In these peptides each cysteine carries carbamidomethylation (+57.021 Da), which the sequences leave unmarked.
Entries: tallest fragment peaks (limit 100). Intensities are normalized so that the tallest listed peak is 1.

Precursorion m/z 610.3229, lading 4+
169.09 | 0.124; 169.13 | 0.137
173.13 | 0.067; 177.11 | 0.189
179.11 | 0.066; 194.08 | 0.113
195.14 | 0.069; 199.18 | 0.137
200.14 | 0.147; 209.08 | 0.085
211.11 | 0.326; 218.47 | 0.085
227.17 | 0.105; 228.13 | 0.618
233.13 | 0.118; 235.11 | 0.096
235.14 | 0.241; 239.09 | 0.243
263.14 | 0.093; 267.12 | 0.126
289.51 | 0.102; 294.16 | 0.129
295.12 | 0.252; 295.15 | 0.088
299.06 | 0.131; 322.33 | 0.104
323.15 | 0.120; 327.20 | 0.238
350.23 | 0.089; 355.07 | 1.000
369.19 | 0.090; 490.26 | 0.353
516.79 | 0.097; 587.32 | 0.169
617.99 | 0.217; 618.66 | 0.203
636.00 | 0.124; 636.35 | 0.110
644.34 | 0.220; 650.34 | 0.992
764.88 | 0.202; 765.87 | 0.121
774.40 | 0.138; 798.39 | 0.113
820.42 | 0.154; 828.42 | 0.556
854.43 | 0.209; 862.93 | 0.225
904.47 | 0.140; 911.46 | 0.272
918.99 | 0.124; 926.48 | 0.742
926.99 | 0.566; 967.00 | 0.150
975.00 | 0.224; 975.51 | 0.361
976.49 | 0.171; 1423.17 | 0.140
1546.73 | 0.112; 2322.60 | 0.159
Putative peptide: VQVYPPVGAMSVLTQLQESLLK, carrying a calcium ion in place of two protons (+37.947 Da) at an undetermined site
Estimated probability: 40%
Not ruled out: none close
Precursor neutral mass: 2437.262 Da
Matched peaks: 200.14 [a2], 211.11 [b2-NH3], 228.13 [b2], 327.20 [b3], 490.26 [b4], 587.32 [b5], 828.42 [y15++], 926.48 [y17++], 975.00 [y18++], 975.51 [y18++ M+1]

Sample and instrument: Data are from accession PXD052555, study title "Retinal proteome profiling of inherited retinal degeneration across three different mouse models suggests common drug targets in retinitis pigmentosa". This one is from Mus musculus. Conditions of this sample: material: retina; genotype: wild type; health: healthy; time: postnatal day 38; setting: dark rearing to postnatal day 28, then cyclic light rearing for 9 days; sex: male. The protease used was trypsin. Acquired on Q Exactive with HCD.